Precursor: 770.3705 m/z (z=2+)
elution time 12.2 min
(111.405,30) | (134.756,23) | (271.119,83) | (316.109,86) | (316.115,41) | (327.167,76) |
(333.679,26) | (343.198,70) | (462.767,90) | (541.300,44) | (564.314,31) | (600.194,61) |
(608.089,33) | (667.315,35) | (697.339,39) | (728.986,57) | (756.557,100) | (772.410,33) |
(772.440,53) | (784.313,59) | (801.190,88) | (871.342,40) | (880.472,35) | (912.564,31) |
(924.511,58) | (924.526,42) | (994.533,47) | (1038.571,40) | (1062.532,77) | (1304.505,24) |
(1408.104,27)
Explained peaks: 316.115: b3+; 343.198: y3+; 462.767: y9++; 541.300: y5+; 697.339: b14++; 784.313: b8+; 871.342: b9+; 924.511: y9+; 1038.571: y10+
Top hit: [+42.0106]-SGEGENPASKPTPVQ
Reliability: very high
Could also be: n/a
Mass error: +3.4 ppm; Intensity explained: 30%; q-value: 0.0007; Protein's organism: Mus musculus; Precursor neutral mass: 1538.726 Da; Order taken from the database: S1-E3, G4-E5, P7-A8, P11-T12, P13-V14

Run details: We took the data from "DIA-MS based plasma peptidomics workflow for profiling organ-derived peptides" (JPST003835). Material from Mus musculus was analysed. The sample: material: kidney; extract: endogenous peptide extract. The experiment did not involve protease digestion of the sample. Spectra from timsTOF HT.